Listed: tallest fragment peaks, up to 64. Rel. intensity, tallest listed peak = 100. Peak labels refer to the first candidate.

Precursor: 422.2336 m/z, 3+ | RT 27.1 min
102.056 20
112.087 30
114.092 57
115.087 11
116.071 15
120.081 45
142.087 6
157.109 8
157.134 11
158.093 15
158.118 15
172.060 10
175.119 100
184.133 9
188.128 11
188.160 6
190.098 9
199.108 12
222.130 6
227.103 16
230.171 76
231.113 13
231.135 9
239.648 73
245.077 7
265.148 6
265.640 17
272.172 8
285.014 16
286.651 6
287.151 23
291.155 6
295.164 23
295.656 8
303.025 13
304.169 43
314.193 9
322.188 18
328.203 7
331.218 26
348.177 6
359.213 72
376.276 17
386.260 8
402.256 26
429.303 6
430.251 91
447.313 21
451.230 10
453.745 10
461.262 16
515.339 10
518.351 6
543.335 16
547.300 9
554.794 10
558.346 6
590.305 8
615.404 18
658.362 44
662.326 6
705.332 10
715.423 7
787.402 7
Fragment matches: y1 at 175.119, y2 at 331.218, y3(2+) at 239.648, y4(2+) at 304.169, y7(2+) at 453.745, b1 at 359.213, b2 at 430.251, b3 at 543.335, b4 at 658.362, b5 at 787.402, y1-18 at 157.109, y1-17 at 158.093, y2-17 at 314.193, y3-17 at 461.262, y3-17(2+) at 231.135, y4-17 at 590.305, y4-18(2+) at 295.164, y4-17(2+) at 295.656, y5-17 at 705.332, a2 at 402.256, a3 at 515.339, int(DE) at 245.077, imm E at 102.056, imm R-17 at 112.087, imm F at 120.081, intact tag at 230.171
Sequence: (+229.16)-EAIDEFRR, very high, 99%
Modifications: a TMT 6/10/11-plex tag on the N-terminus | Chemical formula: C52[13C]4H90N15[15N]O17 | Monoisotopic mass: 1263.6774 Da | Precursor mass error: +1.2 ppm | Share of listed intensity explained: 64% | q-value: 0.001 | Species: Mus musculus | Measured neutral mass: 1263.679 Da

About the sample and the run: The sample was sourced from Mus musculus. Sample details: strain: C57BL/6 background; material: tibialis anterior muscle; health: mixed: healthy and Duchenne muscular dystrophy models; time: 16 weeks of age; multiplexed genotypes: wild type, mdx, mdx52 (3 mice each); fraction: IEF fraction 55. Digestion protease: trypsin. MS instrument: Q Exactive | fragmentation: HCD.